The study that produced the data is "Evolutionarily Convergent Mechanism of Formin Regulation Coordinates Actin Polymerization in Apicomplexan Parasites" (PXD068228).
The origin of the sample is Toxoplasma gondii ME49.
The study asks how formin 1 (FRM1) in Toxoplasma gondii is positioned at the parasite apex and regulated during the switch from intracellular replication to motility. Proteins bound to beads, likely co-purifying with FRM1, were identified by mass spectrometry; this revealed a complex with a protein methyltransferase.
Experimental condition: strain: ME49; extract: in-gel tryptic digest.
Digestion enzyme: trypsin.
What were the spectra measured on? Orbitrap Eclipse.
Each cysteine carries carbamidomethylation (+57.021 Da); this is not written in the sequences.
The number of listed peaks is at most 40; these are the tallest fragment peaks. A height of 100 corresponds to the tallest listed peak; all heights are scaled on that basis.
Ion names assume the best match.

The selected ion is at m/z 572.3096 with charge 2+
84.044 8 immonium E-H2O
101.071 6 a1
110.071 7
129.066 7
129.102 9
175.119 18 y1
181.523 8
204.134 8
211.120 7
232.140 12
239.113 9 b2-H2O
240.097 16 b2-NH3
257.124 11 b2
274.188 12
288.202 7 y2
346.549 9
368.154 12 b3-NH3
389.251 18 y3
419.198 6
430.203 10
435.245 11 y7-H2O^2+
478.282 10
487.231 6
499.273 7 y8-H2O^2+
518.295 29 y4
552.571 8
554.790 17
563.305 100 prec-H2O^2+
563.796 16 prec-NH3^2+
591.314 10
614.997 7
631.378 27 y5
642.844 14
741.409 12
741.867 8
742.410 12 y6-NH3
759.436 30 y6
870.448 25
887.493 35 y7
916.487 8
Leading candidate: QQQQLETLR
Probability: 99%
Molecular formula: C47H82N16O17
Calculated mass: 1142.6044 Da
Explained intensity: 63%
Cleavages seen: 7 of 8
Observed mass: 1142.605 Da